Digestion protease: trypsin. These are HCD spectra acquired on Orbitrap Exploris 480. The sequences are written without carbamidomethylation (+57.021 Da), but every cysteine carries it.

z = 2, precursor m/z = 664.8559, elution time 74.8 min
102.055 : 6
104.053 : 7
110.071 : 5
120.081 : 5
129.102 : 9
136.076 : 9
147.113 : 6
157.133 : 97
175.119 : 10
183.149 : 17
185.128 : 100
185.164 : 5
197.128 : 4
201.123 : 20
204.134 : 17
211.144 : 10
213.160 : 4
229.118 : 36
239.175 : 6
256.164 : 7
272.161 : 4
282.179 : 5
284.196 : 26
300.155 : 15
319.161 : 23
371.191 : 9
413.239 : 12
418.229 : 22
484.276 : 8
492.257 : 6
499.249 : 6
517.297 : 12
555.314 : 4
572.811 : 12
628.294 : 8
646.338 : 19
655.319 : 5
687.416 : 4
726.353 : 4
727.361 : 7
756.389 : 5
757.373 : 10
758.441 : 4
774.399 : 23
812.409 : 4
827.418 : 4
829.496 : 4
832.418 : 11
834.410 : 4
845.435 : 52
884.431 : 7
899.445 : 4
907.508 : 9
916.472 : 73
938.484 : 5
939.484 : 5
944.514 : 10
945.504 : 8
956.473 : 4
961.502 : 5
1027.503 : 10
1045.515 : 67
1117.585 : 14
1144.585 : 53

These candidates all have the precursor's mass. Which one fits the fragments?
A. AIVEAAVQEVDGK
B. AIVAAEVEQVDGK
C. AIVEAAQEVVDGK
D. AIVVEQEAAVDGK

Answer: C

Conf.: secure, 99%
Peak annotations:
102.055,E immonium
129.102,y1-H2O
147.113,y1
157.133,a2
185.128,b2
185.164,int IV-CO
201.123,int VE-CO
204.134,y2
213.160,int IV
229.118,int VE
284.196,b3
300.155,int VEA
319.161,y3
371.191,int VEAA
413.239,b4
418.229,y4
484.276,b5
517.297,y5
555.314,b6
646.338,y6
756.389,y7-H2O
757.373,y7-NH3
774.399,y7
812.409,b8
827.418,y8-H2O
845.435,y8
899.445,y9-NH3
916.472,y9
1027.503,y10-H2O
1045.515,y10
1144.585,y11